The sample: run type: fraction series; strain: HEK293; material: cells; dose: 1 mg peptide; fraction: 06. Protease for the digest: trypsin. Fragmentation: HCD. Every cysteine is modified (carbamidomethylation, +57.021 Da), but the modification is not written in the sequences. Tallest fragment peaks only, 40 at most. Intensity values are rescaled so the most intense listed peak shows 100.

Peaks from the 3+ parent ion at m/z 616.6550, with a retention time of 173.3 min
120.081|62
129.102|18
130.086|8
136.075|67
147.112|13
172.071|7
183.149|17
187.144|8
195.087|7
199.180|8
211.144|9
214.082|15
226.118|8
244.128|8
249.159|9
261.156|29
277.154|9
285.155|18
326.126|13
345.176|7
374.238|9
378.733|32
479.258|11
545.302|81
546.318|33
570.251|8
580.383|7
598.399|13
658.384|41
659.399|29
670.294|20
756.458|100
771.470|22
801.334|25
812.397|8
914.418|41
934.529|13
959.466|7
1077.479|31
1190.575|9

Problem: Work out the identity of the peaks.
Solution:
ion	m/z
y1-H2O	129.102
y1-NH3	130.086
Imm-Y	136.075
y1	147.112
GN internal	172.071
GH internal	195.087
b2-H2O	214.082
y2-NH3	244.128
LY-CO internal	249.159
y2	261.156
LY internal	277.154
LGN internal	285.155
MGH internal	326.126
b3	345.176
y3	374.238
y5	545.302
y6	658.384
b6	670.294
y7	771.470
b7	801.334
b8	914.418
y8	934.529
b9	1077.479
b10	1190.575

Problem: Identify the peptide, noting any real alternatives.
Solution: [Carbamyl]-STLMGHMLYLLGNINK 99%

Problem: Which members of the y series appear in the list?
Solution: y1, y2, y3, y5, y6, y7 and y8.

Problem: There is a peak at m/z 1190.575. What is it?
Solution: m/z 1190.575 corresponds to b10, i.e. the first 10 residues (STLMGHMLYL), charge 1+.